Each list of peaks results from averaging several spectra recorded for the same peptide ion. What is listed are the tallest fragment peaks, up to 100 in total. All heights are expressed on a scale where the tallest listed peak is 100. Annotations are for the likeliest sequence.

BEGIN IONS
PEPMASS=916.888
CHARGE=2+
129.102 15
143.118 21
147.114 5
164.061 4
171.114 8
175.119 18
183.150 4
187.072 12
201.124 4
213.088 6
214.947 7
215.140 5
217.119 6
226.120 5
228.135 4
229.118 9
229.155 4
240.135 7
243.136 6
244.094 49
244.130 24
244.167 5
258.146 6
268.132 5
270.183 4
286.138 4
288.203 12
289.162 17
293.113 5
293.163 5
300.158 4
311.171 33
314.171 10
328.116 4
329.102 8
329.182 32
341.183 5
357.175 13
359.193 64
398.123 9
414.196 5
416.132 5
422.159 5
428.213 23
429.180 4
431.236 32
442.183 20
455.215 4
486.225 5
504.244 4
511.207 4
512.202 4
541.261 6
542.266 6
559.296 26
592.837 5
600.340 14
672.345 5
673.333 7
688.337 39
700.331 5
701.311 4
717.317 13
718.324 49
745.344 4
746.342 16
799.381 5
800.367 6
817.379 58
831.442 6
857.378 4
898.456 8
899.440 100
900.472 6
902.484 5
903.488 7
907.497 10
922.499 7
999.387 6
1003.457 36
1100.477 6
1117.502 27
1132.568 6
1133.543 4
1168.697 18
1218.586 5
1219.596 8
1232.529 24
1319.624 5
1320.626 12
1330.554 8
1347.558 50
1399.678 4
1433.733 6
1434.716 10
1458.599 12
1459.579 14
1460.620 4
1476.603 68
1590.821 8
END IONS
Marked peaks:
175.119,y1 +R
289.162,y2 +N
431.236,y4 +AA
559.296,y5 +Q
688.337,y6 +E
817.379,y7 +E
1003.457,y8 +W
1117.502,y9 +N
1232.529,y10 +D
1347.558,y11 +D
1476.603,y12 +E
187.072,b2 +AD
244.094,b3 +G
357.175,b4 +I
486.225,b5 +E
542.266,y5-NH3
1100.477,y9-NH3
1458.599,y12-H2O
1459.579,y12-NH3
329.182,a4
143.118,int(GI-CO)
171.114,int(GI)
215.140,int(IE-CO)
243.136,int(IE)
286.138,int(DGI)
300.158,int(GIE)
Suggested sequence: ADGIEDDNWEEQAANR - confident, 99%
Modified residues: none; Monoisotopic mass: 1831.7609 Da; Bond coverage: 13 of 15; Protein's organism: Escherichia coli

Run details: Source species: Escherichia coli. Fragmentation | HCD.